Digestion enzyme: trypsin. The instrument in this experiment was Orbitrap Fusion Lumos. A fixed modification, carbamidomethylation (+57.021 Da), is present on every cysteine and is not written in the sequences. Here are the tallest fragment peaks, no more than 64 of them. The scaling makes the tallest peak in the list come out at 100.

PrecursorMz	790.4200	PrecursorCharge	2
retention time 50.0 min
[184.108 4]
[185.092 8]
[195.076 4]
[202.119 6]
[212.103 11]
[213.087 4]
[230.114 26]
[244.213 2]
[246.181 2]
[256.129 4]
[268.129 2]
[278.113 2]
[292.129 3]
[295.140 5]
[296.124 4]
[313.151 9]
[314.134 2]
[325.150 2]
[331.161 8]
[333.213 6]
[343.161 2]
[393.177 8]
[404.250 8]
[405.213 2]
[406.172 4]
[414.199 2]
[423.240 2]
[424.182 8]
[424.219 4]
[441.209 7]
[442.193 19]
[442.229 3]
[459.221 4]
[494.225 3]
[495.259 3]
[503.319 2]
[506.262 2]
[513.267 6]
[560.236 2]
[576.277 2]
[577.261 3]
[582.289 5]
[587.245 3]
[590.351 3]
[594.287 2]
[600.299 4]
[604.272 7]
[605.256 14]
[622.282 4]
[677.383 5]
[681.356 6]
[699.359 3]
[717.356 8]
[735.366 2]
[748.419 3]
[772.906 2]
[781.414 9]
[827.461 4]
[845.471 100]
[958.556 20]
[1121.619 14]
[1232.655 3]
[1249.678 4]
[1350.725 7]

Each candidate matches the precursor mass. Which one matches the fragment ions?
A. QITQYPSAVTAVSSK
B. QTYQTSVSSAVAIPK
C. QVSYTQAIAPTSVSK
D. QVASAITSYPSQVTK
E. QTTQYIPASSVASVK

(E)
Matched b and y ion counts: 0 for A, 5 for B, 1 for C, 0 for D and 18 for E.

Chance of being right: 99%
Interpreted peaks: a2 202.12 | b2-H2O 212.10 | b2-NH3 213.09 | b2 230.11 | y2 246.18 | PAS internal 256.13 | QY internal 292.13 | b3-H2O 313.15 | b3-NH3 314.13 | b3 331.16 | y3 333.21 | PASS internal 343.16 | TQY internal 393.18 | y4 404.25 | QYI internal 405.21 | y9++ 423.24 | b4-H2O 441.21 | b4-NH3 442.19 | PASSV internal 442.23 | b4 459.22 | TTQY internal 494.23 | y5 503.32 | TQYI internal 506.26 | PASSVA internal 513.27 | y6 590.35 | a5 594.29 | b5-H2O 604.27 | b5-NH3 605.26 | b5 622.28 | y7 677.38 | b6-H2O 717.36 | b6 735.37 | y8 748.42 | precursor-H2O++ 781.41 | y9-H2O 827.46 | y9 845.47 | y10 958.56 | y11 1121.62 | y12-NH3 1232.66 | y12 1249.68 | y13 1350.73